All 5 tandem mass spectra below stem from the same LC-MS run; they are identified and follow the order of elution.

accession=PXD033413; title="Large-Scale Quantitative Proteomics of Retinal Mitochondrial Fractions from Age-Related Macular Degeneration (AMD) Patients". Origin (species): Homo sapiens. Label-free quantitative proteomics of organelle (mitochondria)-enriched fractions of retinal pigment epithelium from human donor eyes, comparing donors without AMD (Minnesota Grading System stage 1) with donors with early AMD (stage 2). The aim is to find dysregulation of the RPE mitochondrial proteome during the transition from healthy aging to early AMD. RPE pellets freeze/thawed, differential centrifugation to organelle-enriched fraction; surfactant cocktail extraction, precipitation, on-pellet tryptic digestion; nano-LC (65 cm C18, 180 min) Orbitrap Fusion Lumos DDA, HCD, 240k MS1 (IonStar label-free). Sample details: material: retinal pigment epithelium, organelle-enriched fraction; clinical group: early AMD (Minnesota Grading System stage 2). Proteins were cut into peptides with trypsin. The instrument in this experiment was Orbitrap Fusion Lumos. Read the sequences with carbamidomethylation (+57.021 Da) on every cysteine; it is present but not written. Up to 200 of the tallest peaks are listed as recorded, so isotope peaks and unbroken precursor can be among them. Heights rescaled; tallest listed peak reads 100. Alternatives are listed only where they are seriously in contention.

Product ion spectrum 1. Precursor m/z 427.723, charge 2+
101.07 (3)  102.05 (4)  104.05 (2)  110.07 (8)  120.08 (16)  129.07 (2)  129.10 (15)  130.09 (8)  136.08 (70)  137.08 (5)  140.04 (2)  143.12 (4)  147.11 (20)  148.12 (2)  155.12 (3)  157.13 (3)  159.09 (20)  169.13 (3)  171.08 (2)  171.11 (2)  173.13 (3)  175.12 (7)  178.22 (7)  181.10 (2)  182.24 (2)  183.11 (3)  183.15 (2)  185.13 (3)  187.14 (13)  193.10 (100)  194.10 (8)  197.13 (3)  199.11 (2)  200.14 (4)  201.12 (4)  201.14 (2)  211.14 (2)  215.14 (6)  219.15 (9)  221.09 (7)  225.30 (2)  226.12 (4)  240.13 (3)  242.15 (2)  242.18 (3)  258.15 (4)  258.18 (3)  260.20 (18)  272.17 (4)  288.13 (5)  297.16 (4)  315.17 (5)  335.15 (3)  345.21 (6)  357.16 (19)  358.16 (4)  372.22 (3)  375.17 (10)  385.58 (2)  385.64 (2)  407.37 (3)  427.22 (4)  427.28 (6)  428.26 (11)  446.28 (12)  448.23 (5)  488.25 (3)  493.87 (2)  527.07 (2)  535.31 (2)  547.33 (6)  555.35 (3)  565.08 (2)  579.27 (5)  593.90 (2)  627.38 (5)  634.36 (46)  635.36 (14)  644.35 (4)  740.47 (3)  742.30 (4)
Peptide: GYSTWLK (near certain, 98%)
Interpreted peaks:
129.10,y1-H2O+
130.09,y1-NH3+
136.08,Y immonium
137.08,Y immonium 13C
147.11,y1+
148.12,y1+ 13C
159.09,W immonium
193.10,a2+
194.10,a2+ 13C
221.09,b2+
242.18,y2-H2O+
260.20,y2+
288.13,internal-TW
357.16,internal-STW-H2O
358.16,internal-STW-H2O 13C
375.17,internal-STW
428.26,y3-H2O+
446.28,y3+
547.33,y4+
634.36,y5+
635.36,y5+ 13C

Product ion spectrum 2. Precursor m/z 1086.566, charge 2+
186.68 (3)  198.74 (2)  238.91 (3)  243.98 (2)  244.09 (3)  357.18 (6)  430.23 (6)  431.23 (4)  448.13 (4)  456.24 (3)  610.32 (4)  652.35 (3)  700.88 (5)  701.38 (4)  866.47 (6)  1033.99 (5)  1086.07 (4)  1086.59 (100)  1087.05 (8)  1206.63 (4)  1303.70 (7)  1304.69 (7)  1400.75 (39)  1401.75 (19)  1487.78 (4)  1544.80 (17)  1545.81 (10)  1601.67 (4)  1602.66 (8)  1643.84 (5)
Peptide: GSLAEAVGSPPPAATPTPTPPTR (very likely, 90%)
Interpreted peaks:
357.18,internal-EAVG
610.32,b7-H2O+
652.35,y13++
700.88,y14++
701.38,y14++ 13C
866.47,y8+
1206.63,y12+
1303.70,y13+
1304.69,y13+ 13C
1400.75,y14+
1401.75,y14+ 13C
1487.78,y15+
1544.80,y16+
1545.81,y16+ 13C
1643.84,y17+

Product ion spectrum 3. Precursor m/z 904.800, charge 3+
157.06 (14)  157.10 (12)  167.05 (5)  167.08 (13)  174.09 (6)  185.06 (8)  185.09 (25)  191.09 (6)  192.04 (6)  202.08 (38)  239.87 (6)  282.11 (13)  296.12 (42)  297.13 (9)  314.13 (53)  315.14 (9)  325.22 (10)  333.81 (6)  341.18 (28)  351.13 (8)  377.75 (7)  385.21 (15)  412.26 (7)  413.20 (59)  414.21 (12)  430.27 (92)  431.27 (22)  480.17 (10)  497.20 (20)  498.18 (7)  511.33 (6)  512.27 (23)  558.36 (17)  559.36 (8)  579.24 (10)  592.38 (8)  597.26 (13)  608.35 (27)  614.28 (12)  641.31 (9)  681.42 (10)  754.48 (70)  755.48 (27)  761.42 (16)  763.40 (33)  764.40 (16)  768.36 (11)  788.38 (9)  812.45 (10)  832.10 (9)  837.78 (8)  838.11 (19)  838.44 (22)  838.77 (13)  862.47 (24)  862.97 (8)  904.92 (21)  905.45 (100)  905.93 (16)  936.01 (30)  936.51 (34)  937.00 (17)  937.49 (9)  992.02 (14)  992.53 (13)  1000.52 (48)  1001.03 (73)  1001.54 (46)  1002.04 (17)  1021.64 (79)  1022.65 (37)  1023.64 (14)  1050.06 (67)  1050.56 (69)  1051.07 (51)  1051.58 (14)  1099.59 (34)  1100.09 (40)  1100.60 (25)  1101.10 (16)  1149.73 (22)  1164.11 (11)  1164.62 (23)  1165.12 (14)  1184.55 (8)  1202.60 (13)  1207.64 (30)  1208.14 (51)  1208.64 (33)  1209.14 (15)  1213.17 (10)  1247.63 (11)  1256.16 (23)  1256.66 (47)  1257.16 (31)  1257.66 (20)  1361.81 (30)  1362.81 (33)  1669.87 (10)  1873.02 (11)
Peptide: SNPSEVVEFTTCPDKPGIPVKPSVK (near certain, 99%)
Interpreted peaks:
157.10,internal-PS-CO
167.08,internal-PS-H2O
174.09,a2+
185.06,b2-NH3+
185.09,internal-PS
202.08,b2+
282.11,b3-NH3+
296.12,internal-PSE-H2O
297.13,internal-PSE-H2O 13C
314.13,internal-PSE
315.14,internal-PSE 13C
325.22,internal-PVK
341.18,internal-PDK
377.75,y7++
412.26,y4-H2O+
413.20,internal-PSEV
414.21,internal-PSEV 13C
430.27,y4+
431.27,y4+ 13C
497.20,b5-H2O+
498.18,b5-NH3+
511.33,y10++
512.27,internal-PSEVV
558.36,y5+
592.38,internal-PGIPVK
614.28,b6+
641.31,internal-PSEVVE
754.48,y7+
755.48,y7+ 13C
761.42,y14++
862.47,y16++
862.97,y16++ 13C
936.01,y17++
936.51,y17++ 13C
937.00,y17++ 13C2
992.02,y18-NH3++
992.53,y18-NH3++ 13C
1000.52,y18++
1001.03,y18++ 13C
1001.54,y18++ 13C2
1002.04,y18++ 13C3
1021.64,y10+
1022.65,y10+ 13C
1050.06,y19++
1050.56,y19++ 13C
1051.07,y19++ 13C2
1051.58,y19++ 13C3
1099.59,y20++
1100.09,y20++ 13C
1100.60,y20++ 13C2
1101.10,y20++ 13C3
1149.73,y11+
1164.11,y21++
1164.62,y21++ 13C
1165.12,y21++ 13C2
1207.64,y22++
1208.14,y22++ 13C
1208.64,y22++ 13C2
1209.14,y22++ 13C3
1247.63,y23-NH3++
1256.16,y23++
1256.66,y23++ 13C
1257.16,y23++ 13C2
1257.66,y23++ 13C3
1361.81,y13+
1362.81,y13+ 13C

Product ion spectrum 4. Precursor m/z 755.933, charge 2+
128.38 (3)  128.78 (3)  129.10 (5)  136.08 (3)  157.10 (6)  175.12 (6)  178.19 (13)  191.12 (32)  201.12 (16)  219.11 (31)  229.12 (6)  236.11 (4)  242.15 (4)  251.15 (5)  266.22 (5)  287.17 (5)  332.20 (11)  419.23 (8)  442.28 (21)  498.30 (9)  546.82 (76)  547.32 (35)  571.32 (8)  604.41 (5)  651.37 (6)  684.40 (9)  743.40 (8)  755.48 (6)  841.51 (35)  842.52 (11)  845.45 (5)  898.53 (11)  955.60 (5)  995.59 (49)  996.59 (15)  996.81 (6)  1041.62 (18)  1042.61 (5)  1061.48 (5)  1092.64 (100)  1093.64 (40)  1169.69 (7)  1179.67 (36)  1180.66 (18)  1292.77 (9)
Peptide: AFLSPPTLLEGPLR (near certain, 99%)
Interpreted peaks:
175.12,y1+
191.12,a2+
201.12,internal-LS
219.11,b2+
332.20,b3+
419.23,b4+
442.28,y4+
498.30,y9++
546.82,y10++
547.32,y10++ 13C
571.32,y5+
651.37,internal-PPTLLE
684.40,y6+
898.53,y8+
995.59,y9+
996.59,y9+ 13C
1092.64,y10+
1093.64,y10+ 13C
1179.67,y11+
1180.66,y11+ 13C
1292.77,y12+

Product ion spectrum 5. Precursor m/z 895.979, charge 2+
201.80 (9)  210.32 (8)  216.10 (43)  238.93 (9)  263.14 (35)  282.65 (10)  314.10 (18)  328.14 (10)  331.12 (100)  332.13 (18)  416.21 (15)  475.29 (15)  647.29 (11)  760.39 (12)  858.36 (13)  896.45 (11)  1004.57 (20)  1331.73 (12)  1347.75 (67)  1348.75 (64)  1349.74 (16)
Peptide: SQDIPFVSTDIINTLK (very likely, 90%)
Interpreted peaks:
216.10,b2+
314.10,b3-NH3+
331.12,b3+
332.13,b3+ 13C
475.29,y4+
1004.57,y9+
1347.75,y12+
1348.75,y12+ 13C